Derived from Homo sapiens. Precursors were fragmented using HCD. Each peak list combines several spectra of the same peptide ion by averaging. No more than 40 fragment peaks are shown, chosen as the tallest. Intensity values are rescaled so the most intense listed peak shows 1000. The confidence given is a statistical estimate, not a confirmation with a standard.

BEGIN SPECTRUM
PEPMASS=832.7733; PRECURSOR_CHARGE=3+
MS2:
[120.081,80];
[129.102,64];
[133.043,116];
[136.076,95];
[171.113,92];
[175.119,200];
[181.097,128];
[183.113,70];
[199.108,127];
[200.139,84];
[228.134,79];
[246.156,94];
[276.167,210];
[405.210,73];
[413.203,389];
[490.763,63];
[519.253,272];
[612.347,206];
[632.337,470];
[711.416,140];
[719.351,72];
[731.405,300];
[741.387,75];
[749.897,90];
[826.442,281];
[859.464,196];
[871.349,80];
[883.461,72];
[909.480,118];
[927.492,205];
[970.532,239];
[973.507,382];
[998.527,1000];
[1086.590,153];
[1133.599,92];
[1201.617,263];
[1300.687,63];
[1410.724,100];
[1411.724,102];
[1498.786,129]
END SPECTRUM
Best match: RLNVEVDTAPTVDLNQVLNETR (prob. 99%)
PTMs: none; Formula: C105H178N32O38; Calculated monoisotopic mass: 2495.2980 Da; Explained intensity: 89%; Protein match: Keratin, type I cuticular Ha4 (KRT34, O76011); Location: 208-229; Protein's organism: Homo sapiens; Order not shown by the fragments: R1-E5, P10-T11
What each peak is: int PT-CO at 171.113; y1 at 175.119; int PT-H2O at 181.097; int PT at 199.108; int LN-CO at 200.139; int LN at 228.134; y2 at 276.167; y3 at 405.210; int PTVD at 413.203; b9-H2O++ at 490.763; y4 at 519.253; b5 at 612.347; y5 at 632.337; b6 at 711.416; y6 at 731.405; y13-NH3++ at 741.387; y13++ at 749.897; b7 at 826.442; y7 at 859.464; b16++ at 883.461; b8-H2O at 909.480; b8 at 927.492; a9 at 970.532; y8 at 973.507; b9 at 998.527; y9 at 1086.590; y10 at 1201.617; y11 at 1300.687; b13 at 1410.724; b13 13C at 1411.724; y13 at 1498.786